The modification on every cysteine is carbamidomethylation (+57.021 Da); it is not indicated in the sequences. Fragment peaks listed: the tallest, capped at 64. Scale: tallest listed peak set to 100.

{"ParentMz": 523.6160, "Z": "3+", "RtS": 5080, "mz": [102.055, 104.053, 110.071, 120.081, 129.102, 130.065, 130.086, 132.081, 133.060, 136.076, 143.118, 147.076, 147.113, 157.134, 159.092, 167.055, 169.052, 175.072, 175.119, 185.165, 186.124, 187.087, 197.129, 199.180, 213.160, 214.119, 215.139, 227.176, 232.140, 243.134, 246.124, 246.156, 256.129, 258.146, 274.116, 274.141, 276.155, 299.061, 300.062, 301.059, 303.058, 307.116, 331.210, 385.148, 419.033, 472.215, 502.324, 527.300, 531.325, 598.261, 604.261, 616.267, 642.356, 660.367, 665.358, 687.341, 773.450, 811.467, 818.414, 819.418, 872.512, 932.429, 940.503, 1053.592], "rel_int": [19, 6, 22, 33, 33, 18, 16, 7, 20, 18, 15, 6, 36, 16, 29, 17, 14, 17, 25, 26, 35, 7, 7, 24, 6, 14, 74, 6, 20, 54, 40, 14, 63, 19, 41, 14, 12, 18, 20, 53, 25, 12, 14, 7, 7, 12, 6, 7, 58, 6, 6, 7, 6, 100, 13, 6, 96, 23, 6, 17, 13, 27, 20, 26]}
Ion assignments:
147.113: y1
276.155: y2
502.324: y4
811.467: y7
940.503: y8
1053.592: y9
527.300: y9^2
243.134: b2
129.102: y1-H2O
130.086: y1-NH3
258.146: y2-H2O
215.139: a2
102.055: immonium E
110.071: immonium H
159.092: immonium W
Match: IESWLETHALLEK
Certainty: 0.99
Mods: none
Molecular formula: C72H113N17O22
Calculated monoisotopic mass: 1567.8246 Da
Error: +1.0 ppm
Share of listed intensity explained: 27%
Cleavages seen: 7 of 12
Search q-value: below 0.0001
Precursor neutral mass: 1567.826 Da
Likely interfering peptide: SSVLESLVGR (2+, m/z 523.80): b2 175.072, y1 175.119, y2 232.140, b3 274.141, y3 331.210, y5 531.325, y6 660.367, y7 773.450

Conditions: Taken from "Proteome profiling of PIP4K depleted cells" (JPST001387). The sample was sourced from Homo sapiens. Experimental condition: strain: U2OS; material: cells. The peptides result from digestion with trypsin. Tandem mass spectra were obtained on Q Exactive.